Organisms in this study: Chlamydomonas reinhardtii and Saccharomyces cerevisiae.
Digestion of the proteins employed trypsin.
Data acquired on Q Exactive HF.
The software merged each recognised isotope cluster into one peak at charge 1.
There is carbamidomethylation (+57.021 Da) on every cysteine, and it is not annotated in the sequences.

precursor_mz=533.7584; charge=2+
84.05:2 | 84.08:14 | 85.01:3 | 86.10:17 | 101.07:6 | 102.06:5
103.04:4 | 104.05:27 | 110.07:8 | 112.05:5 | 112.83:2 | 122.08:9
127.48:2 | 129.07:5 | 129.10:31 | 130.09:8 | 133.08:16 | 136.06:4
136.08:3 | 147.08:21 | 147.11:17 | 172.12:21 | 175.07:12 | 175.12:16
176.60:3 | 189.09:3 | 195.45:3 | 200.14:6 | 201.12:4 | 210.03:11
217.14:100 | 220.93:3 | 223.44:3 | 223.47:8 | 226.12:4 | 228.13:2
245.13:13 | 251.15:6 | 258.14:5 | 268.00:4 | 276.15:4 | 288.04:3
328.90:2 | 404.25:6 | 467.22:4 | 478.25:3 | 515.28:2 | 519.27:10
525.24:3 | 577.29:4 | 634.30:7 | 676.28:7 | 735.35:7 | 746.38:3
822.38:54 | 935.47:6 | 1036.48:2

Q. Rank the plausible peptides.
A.
1. MLSTDDKEK	99%

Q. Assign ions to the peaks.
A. imm(E-H2O) at 84.05 | imm(K-NH3) at 84.08 | imm(L/I) at 86.10 | imm(E) at 102.06 | imm(M) at 104.05 | y1-H2O at 129.10 | y1-NH3 at 130.09 | y1 at 147.11 | internal-ST at 189.09 | internal-LS at 201.12 | a2 at 217.14 | b2 at 245.13 | y2-H2O at 258.14 | y2 at 276.15 | y3 at 404.25 | y4 at 519.27 | precursor-NH3²⁺ at 525.24 | y5 at 634.30 | y6 at 735.35 | y7 at 822.38 | y8 at 935.47

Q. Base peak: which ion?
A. The peak at m/z 217.14 is a2: the first 2 residues (ML), charge 1+, minus CO.